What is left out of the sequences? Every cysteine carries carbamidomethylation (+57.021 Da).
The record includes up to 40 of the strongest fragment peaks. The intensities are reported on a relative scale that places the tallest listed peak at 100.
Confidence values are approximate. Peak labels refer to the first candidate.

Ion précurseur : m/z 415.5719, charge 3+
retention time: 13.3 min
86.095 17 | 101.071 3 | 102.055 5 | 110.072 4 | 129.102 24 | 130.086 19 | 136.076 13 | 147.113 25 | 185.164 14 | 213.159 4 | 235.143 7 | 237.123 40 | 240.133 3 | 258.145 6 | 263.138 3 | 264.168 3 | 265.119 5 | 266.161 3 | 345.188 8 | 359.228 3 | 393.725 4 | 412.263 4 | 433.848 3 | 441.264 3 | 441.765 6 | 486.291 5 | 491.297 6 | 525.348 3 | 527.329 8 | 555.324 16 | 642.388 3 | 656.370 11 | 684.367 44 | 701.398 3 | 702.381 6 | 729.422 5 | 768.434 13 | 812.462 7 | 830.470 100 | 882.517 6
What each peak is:
  147.113 y1
  412.263 y3
  525.348 y4
  768.434 y6
  441.264 y7 2+
  265.119 b2
  129.102 y1-H2O
  130.086 y1-NH3
  237.123 a2
  86.095 L/I immonium
  102.055 E immonium
  110.072 H immonium
  136.076 Y immonium
Proposed sequence: TYVLNELHKK - near certain
Mods: none | Calculated mass: 1243.6925 Da | Explained intensity: 38% | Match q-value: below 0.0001 | Species: Sordaria macrospora | Stretches of unproven order: T1-Y2, N5-E6, H8-K9

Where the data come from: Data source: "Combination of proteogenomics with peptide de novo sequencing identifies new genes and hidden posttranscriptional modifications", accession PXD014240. The biological source of the sample is Sordaria macrospora. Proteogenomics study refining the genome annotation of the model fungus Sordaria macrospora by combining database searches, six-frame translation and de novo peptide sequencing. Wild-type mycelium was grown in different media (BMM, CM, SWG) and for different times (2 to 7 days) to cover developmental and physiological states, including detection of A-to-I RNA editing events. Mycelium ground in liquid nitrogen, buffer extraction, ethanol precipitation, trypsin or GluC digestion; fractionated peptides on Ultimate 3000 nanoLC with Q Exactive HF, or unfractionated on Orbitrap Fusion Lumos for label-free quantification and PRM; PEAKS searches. Conditions of this sample: strain: R19027 (wild type); genotype: wild type; genome: PRJNA391581; material: mycelium; time: 7 days; medium: BMM liquid medium; method: trypsin digestion, pH 8. Digest: trypsin.